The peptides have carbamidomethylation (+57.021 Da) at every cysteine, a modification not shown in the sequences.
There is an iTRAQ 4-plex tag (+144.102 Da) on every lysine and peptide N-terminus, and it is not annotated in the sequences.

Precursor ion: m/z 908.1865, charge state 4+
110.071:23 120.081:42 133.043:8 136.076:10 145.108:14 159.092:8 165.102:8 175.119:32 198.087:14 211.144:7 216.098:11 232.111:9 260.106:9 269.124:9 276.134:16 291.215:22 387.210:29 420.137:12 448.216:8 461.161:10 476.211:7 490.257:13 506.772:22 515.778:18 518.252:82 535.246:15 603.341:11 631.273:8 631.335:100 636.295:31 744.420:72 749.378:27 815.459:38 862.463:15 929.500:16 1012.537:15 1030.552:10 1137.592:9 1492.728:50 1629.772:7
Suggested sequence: NQMILANTLFQCVCYHPEEFQIITSGTDR
How sure: very high
Could also be: none found
Modified residues: only the fixed ones
Calculated mass: 3628.7234 Da
Species: Mus musculus
Stretches of unproven order: N1-Q2, L9-H16, P17-E19, F20-Q21, G26-D28
Explained peaks: {"110.071": "imm H", "120.081": "imm F", "133.043": "imm C(cam)", "136.076": "imm Y", "145.108": "whole tag", "175.119": "y1", "216.098": "y4-NH3^2+", "232.111": "int QM-CO", "260.106": "int QM", "276.134": "int FQ", "387.210": "b2", "420.137": "int CVC", "448.216": "y4", "461.161": "int CYH", "490.257": "a3", "518.252": "b3", "535.246": "y5", "603.341": "a4", "631.273": "int PEEFQ", "631.335": "b4", "636.295": "y6", "744.420": "b5", "749.378": "y7", "815.459": "b6", "862.463": "y8", "929.500": "b7", "1012.537": "b8-H2O", "1030.552": "b8", "1137.592": "y10", "1492.728": "y13"}

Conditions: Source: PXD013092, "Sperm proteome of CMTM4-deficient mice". Sample origin: Mus musculus. Sample conditions: material: sperm; itraq mix: Cmtm4 knockout and wild type. Protein digestion was performed with trypsin. Mass spectrometer used: Q Exactive.